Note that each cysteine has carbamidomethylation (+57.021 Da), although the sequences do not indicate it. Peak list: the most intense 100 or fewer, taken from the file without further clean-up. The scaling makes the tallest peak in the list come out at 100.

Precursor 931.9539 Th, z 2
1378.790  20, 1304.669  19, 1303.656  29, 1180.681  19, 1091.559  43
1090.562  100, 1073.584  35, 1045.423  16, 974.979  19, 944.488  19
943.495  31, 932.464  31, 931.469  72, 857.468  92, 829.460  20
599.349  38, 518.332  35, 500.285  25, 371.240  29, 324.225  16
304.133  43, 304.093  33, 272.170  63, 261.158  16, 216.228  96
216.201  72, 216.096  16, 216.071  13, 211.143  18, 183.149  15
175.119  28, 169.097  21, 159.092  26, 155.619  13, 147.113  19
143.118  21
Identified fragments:
  175.119 y1+
  272.170 y2+
  371.240 y3+
  500.285 y4+
  599.349 y5+
  829.460 y7+
  943.495 y8+
  1090.562 y9+
  1091.559 y9+ isotope
  1303.656 y11+
  1304.669 y11+ isotope
First choice: VDSEENVFNMVVEVPR, probability 0.99
PTMs: none | Formula: C80H127N21O28S | Calculated monoisotopic mass: 1861.8880 Da | Mass error: +2.8 ppm | Bond coverage: 9 of 15 | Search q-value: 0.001 | Protein's organism: Bos taurus | Precursor neutral mass: 1861.893 Da

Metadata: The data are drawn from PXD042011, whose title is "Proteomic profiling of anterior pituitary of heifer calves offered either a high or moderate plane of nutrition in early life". The sample originates from Bos taurus. Sample details: material: anterior pituitary; time: 21 weeks of age. Protein cleavage by trypsin. Mass spectrometer: Q Exactive HF. Fragmentation method: HCD.